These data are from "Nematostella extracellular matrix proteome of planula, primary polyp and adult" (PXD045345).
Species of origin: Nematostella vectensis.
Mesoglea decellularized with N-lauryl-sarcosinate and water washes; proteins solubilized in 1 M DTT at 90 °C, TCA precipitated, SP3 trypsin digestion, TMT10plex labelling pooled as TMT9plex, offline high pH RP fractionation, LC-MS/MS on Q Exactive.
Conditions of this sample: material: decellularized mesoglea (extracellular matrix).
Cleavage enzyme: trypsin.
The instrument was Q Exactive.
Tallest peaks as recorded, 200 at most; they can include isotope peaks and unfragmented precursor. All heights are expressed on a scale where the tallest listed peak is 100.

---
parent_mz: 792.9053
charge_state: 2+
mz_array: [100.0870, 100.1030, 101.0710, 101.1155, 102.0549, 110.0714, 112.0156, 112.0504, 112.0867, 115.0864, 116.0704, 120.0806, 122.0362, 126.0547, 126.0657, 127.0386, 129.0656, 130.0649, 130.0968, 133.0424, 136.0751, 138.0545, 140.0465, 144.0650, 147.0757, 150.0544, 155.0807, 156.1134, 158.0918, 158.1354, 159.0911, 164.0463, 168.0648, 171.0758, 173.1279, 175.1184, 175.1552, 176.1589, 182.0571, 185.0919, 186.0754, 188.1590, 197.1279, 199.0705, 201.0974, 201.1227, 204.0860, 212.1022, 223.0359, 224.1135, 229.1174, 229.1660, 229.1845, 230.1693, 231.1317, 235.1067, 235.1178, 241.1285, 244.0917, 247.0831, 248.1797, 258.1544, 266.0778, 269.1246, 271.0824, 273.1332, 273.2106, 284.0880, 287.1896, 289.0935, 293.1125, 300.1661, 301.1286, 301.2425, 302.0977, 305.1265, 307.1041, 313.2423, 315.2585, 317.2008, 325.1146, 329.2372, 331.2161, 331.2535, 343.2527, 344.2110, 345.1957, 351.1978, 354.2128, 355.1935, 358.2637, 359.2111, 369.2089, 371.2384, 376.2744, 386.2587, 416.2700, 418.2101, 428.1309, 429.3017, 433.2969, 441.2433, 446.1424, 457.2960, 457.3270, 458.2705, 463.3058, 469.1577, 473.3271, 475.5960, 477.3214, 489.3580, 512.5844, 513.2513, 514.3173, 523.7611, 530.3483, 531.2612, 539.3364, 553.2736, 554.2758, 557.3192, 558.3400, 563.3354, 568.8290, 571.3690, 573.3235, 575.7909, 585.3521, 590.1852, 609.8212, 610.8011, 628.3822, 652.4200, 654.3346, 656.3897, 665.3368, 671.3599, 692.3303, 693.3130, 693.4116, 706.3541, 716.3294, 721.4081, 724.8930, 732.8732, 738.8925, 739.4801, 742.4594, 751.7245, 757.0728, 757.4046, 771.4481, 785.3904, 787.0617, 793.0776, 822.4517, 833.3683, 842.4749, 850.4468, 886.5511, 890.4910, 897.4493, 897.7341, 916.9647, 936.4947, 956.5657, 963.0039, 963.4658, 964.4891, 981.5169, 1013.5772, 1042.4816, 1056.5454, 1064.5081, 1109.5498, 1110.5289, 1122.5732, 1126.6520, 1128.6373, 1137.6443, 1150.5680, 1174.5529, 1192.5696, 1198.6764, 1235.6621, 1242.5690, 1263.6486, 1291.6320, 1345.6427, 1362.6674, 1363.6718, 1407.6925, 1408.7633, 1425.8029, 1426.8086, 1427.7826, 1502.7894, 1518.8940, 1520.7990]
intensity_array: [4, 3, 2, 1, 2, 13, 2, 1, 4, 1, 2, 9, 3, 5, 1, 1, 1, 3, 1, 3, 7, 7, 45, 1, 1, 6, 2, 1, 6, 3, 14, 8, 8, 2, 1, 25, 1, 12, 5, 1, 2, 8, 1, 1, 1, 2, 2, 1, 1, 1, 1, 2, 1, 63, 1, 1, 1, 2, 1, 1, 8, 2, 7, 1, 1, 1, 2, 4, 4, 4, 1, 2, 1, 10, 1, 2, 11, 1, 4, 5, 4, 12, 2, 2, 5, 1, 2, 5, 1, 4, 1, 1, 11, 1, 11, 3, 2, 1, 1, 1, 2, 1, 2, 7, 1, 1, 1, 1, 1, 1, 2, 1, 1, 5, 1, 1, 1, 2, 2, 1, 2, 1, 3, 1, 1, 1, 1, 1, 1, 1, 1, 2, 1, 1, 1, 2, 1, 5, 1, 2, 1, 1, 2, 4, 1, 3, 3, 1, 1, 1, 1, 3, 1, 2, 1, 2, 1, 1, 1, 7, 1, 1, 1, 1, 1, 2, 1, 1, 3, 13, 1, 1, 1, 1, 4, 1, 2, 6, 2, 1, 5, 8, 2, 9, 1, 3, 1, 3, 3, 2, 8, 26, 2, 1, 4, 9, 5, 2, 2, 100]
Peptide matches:
#1 [+229.1629]-VQTYENWIM[+15.9949]R (99%)
Molecular formula: C68[13C]4H110N17[15N]O20S | Explained intensity: 30% | Cleavages seen: 9 of 9 | Taxon: Nematostella vectensis | Measured neutral mass: 1583.796 Da | Residues whose order the peaks leave open: none
Fragment ions: 101.0710: imm. Q | 102.0549: imm. E | 112.0867: imm. R-17 | 136.0751: imm. Y | 158.0918: y1-17 | 159.0911: imm. W | 175.1184: y1 | 230.1693: tag ion | 258.1544: y2-64 | 301.2425: a1 | 305.1265: y2-17 | 329.2372: b1 | 371.2384: y3-64 | 418.2101: y3-17 | 429.3017: a2 | 457.2960: b2 | 530.3483: a3 | 557.3192: y4-64 | 558.3400: b3 | 671.3599: y5-64 | 693.4116: a4 | 721.4081: b4 | 822.4517: a5 | 850.4468: b5 | 936.4947: a6 | 963.4658: y7-64 | 964.4891: b6 | 1064.5081: y8-64 | 1122.5732: a7 | 1150.5680: b7 | 1192.5696: y9-64 | 1235.6621: a8 | 1263.6486: b8